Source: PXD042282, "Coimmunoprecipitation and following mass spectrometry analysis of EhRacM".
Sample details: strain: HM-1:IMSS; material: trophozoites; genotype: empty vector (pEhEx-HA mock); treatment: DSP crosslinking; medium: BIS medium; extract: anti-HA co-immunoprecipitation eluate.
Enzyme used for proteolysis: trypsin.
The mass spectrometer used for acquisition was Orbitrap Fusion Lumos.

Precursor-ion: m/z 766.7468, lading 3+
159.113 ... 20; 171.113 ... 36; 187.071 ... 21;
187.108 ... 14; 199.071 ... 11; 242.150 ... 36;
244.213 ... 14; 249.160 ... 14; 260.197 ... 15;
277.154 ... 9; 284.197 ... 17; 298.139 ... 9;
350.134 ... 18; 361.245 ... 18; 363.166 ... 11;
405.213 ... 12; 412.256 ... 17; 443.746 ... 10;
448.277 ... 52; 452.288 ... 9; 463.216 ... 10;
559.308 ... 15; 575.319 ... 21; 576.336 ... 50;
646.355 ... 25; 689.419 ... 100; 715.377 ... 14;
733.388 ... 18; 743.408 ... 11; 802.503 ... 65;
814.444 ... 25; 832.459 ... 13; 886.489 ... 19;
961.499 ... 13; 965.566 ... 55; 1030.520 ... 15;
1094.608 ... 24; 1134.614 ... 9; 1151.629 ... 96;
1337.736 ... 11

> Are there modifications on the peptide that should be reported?
No.

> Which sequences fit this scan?
AVIQYASVESVGEYLLQSTLK
Confidence: almost certain

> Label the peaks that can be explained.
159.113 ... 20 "int. SV-CO"; 171.113 ... 36 "b2"; 187.071 ... 21 "int. GE";
187.108 ... 14 "int. SV"; 199.071 ... 11 "?"; 242.150 ... 36 "int. IQ";
244.213 ... 14 "?"; 249.160 ... 14 "int. YL-CO"; 260.197 ... 15 "y2";
277.154 ... 9 "int. YL"; 284.197 ... 17 "b3"; 298.139 ... 9 "?";
350.134 ... 18 "int. GEY"; 361.245 ... 18 "y3"; 363.166 ... 11 "int. QYA";
405.213 ... 12 "int. IQY"; 412.256 ... 17 "b4"; 443.746 ... 10 "?";
448.277 ... 52 "y4"; 452.288 ... 9 "?"; 463.216 ... 10 "int. GEYL";
559.308 ... 15 "y5-NH3"; 575.319 ... 21 "b5"; 576.336 ... 50 "y5";
646.355 ... 25 "b6"; 689.419 ... 100 "y6"; 715.377 ... 14 "b7-H2O";
733.388 ... 18 "b7"; 743.408 ... 11 "?"; 802.503 ... 65 "y7";
814.444 ... 25 "b8-H2O"; 832.459 ... 13 "b8"; 886.489 ... 19 "?";
961.499 ... 13 "b9"; 965.566 ... 55 "y8"; 1030.520 ... 15 "b10-H2O";
1094.608 ... 24 "y9"; 1134.614 ... 9 "y10-NH3"; 1151.629 ... 96 "y10";
1337.736 ... 11 "y12"